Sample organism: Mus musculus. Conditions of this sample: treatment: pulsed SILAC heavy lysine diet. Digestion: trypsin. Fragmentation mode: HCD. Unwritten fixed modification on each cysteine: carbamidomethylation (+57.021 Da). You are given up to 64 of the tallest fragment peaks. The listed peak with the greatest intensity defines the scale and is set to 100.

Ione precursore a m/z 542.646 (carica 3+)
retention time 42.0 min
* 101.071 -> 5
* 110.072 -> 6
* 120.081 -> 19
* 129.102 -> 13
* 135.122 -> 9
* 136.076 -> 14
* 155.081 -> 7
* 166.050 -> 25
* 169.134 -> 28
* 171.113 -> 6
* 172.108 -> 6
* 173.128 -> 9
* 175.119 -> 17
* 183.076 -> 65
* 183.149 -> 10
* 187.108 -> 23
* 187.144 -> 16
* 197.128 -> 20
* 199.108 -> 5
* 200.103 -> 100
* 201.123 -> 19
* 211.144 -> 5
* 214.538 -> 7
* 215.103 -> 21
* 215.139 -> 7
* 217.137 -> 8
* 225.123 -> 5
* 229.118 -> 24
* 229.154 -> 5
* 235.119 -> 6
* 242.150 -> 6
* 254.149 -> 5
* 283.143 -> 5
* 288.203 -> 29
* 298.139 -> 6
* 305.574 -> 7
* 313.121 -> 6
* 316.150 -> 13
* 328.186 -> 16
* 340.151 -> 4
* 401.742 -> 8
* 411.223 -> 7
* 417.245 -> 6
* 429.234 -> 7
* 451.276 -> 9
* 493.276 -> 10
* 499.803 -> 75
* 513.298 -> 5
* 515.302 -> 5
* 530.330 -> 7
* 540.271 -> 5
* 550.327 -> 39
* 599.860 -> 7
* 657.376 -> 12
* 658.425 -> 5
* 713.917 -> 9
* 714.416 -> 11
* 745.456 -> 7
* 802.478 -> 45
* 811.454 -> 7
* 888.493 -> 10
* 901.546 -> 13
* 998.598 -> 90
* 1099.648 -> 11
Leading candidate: AQIDVTPVGSKLEIR
Certainty: confident
Lower-ranked matches: none
Molecular formula: C71H124N20O23
Calculated mass: 1624.9148 Da
Explained intensity: 78%
Cleavages seen: 13 of 14
Source protein: Titin (Ttn, A2ASS6)
Neutral mass: 1624.916 Da
Peaks accounted for: 101.07 is imm Q, 169.13 is int(PV-28), 171.11 is int(TP-28), 172.11 is a2, 173.13 is int(VT-28), 175.12 is y1, 183.08 is b2-17, 187.11 is int(DV-28), 197.13 is int(PV), 199.11 is int(TP), 200.10 is b2, 201.12 is int(VT), 215.10 is int(DV), 229.12 is int(ID), 242.15 is int(QI), 254.15 is int(PVG), 288.20 is y2, 298.14 is int(DVT-18), 316.15 is int(DVT), 328.19 is int(IDV), 401.74 is y7(2+), 417.25 is y3, 429.23 is int(IDVT), 451.28 is y8(2+), 499.80 is y9(2+), 513.30 is y4-17, 530.33 is y4, 550.33 is y10(2+), 599.86 is y11(2+), 657.38 is y12(2+), 658.43 is y5, 713.92 is y13(2+), 714.42 is y13(2+) M+1, 745.46 is y6, 802.48 is y7, 901.55 is y8, 998.60 is y9, 1099.65 is y10